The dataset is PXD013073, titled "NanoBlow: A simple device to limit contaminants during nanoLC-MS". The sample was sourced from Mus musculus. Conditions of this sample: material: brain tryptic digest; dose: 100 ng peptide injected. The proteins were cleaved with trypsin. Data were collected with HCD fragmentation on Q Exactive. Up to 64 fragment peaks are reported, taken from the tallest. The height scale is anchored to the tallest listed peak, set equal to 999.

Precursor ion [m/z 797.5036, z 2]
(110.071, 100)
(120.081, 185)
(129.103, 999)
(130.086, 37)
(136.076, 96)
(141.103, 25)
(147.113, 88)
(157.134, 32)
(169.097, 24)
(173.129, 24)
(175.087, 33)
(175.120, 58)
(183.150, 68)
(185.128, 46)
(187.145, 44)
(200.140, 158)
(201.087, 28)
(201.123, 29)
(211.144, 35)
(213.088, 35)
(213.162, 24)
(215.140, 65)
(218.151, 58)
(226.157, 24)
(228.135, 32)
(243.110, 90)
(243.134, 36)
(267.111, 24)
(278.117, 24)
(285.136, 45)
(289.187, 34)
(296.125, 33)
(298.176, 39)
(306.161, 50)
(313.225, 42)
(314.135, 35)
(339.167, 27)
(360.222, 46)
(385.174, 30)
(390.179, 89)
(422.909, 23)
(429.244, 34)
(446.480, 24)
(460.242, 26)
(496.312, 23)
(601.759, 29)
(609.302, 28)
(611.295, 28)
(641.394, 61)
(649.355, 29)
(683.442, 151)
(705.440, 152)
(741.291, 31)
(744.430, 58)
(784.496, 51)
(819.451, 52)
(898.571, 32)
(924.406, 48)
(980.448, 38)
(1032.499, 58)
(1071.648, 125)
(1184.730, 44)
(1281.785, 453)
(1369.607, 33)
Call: IAKPLSSLTPLIAAAK
Match confidence: 99%
Mods: none
Chemical formula: C74H132N18O20
Theoretical neutral mass: 1592.9865 Da
Error: +3.8 ppm
Share of listed intensity explained: 57%
From protein: non-specific serine/threonine protein kinase (Pak1, G5E884)
Residues: 522-537
Interpreted peaks: 129.103 [y1-H2O] | 1281.785 [y13] | 200.140 [y2-H2O] | 705.440 [y14 2+] | 683.442 [y7] | 1071.648 [y11] | 147.113 [y1] | 641.394 [y13 2+] | 218.151 [y2] | 784.496 [y8] | 185.128 [b2] | 360.222 [y4] | 1184.730 [y12] | 313.225 [b3] | 298.176 [PLS internal] | 130.086 [y1-NH3] | 289.187 [y3] | 157.134 [a2] | 201.123 [y2-NH3]